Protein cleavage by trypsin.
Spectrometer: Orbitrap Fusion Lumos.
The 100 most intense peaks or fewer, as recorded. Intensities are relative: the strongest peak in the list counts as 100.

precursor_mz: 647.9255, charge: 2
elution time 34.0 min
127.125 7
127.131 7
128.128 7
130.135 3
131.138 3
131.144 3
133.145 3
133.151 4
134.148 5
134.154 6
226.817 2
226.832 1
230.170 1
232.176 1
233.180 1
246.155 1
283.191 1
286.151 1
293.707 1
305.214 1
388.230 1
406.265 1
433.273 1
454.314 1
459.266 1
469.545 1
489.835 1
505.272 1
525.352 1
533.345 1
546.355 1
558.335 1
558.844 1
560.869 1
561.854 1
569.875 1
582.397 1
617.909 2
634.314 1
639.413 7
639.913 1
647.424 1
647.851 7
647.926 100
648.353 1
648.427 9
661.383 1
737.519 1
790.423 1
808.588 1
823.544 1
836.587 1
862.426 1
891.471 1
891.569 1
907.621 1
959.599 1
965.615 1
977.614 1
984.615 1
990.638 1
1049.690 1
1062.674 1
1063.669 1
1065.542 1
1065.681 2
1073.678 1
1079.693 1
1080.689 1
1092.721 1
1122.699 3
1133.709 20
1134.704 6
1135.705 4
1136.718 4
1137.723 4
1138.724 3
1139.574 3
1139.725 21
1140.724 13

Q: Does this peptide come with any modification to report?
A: Yes; a TMTpro tag on the N-terminus and a TMTpro tag on K1.

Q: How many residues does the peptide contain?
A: It contains 7 residues.

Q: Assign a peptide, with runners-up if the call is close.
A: (tmtpro)-K(tmtpro)VAAAAR
Probability: 0.99
Competing matches: none

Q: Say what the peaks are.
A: 246.155 is y2 +AR; 388.230 is y4 +AA; 459.266 is y5 +A; 558.335 is y6 +V; 737.519 is b1 +(tmtpro)-K(tmtpro); 836.587 is b2 +V; 907.621 is b3 +A; 489.835 is b4^2 +A; 1049.690 is b5 +A; 525.352 is b5^2; 560.869 is b6^2 +A; 808.588 is a2; 639.413 is precursor-NH3^2; 647.926 is precursor^2; 305.214 is whole tag; 127.125 is tag reporter; 127.131 is tag reporter; 128.128 is tag reporter; 130.135 is tag reporter; 131.138 is tag reporter; 131.144 is tag reporter; 133.145 is tag reporter; 133.151 is tag reporter; 134.148 is tag reporter; 134.154 is tag reporter; 639.913 is precursor-NH3^2 M+1; 648.427 is precursor^2 M+1

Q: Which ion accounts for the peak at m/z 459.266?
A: Ion y5 is the peak at m/z 459.266: the last 5 residues (AAAAR), charge 1+.

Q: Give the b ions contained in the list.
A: b1, b2, b3, b4, b5 and b6.